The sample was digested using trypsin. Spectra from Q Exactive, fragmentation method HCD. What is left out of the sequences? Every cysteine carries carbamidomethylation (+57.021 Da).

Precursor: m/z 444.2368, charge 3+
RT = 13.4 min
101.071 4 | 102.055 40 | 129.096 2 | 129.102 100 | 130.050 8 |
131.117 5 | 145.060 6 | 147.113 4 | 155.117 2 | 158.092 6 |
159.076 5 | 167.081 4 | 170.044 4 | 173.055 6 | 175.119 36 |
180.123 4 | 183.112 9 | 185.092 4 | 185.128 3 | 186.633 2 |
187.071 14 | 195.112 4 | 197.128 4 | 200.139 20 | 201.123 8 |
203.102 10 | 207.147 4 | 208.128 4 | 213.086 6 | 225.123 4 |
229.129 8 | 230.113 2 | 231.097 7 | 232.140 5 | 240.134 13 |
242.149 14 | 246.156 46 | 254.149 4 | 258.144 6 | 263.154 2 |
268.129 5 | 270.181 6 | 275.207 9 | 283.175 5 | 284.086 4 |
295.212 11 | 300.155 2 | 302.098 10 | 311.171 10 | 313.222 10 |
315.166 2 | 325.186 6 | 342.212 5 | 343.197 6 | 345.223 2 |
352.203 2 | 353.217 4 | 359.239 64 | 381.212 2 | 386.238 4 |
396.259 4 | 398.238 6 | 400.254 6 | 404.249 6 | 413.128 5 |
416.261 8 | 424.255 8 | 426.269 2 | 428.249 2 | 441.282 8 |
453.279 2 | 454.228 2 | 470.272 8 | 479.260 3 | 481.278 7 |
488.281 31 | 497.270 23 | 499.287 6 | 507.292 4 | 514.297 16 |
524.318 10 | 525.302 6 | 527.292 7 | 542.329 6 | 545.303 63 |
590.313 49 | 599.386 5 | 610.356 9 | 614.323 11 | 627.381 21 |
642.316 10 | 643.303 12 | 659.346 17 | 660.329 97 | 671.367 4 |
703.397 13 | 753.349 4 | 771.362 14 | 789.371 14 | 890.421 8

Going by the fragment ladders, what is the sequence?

Neutral mass 1329.689 Da (precursor m/z 444.2368, 3+).

From a start of water plus a proton (19.018), the y ions read from the C-terminal end:
y1 175.119: +156.101 = R
y2 246.156: +71.037 = A
y3 359.239: +113.083 = L/I
y4 488.281: +129.042 = E
y5 545.303: +57.022 = G
y6 660.329: +115.026 = a gap consistent with D
y7 789.371: +129.042 = E
y8 890.421: +101.050 = T
Going from the last y ion to the whole peptide (MH+): 440.27 = a stretch of undetermined residues

Beginning at a proton (1.007), read the b ions from the N-terminus:
b2 200.139: +199.132 = a gap that could be A + K
b3 313.222: +113.083 = L/I
b4 441.282: +128.060 = Q
b5 542.329: +101.047 = T
b6 671.367: +129.038 = E

Sequence with mass gaps: [gap 199.132]LQTE[gap 115.026]GELAR. L is written for L/I.

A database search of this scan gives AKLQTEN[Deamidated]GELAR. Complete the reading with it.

AK weighs 199.132, for the gap of 199.132.
N[Deamidated] weighs 115.027, for the gap of 115.026.
Total: 1329.689 Da calculated, 1329.689 Da from the precursor.

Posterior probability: 0.98
Ion assignments: {"y1+": 175.119, "y2+": 246.156, "y3+": 359.239, "y3++": 180.123, "y4+": 488.281, "y5+": 545.303, "y6+": 660.329, "y7+": 789.371, "y8+": 890.421, "b2+": 200.139, "b3+": 313.222, "b4+": 441.282, "b5+": 542.329, "b6+": 671.367, "y1-NH3+": 158.092, "y2-NH3+": 229.129, "y3-NH3+": 342.212, "y4-H2O+": 470.272, "y5-H2O+": 527.292, "y6-H2O+": 642.316, "y6-NH3+": 643.303, "y7-H2O+": 771.362, "b2-NH3+": 183.112, "b3-H2O+": 295.212, "b4-NH3+": 424.255, "b5-H2O+": 524.318, "b5-NH3+": 525.302, "b5-NH3++": 263.154, "N[Deamidated]G-CO internal": 145.060, "GE-CO internal": 159.076, "N[Deamidated]G internal": 173.055, "LA internal": 185.128, "GE internal": 187.071, "TE-CO internal": 203.102, "TE-H2O internal": 213.086, "QT internal": 230.113, "TE internal": 231.097, "LQ internal": 242.149, "EN[Deamidated]G-H2O internal": 284.086, "GEL internal": 300.155, "EN[Deamidated]G internal": 302.098, "LQT-H2O internal": 325.186, "LQT internal": 343.197, "imm Q": 101.071, "imm E": 102.055}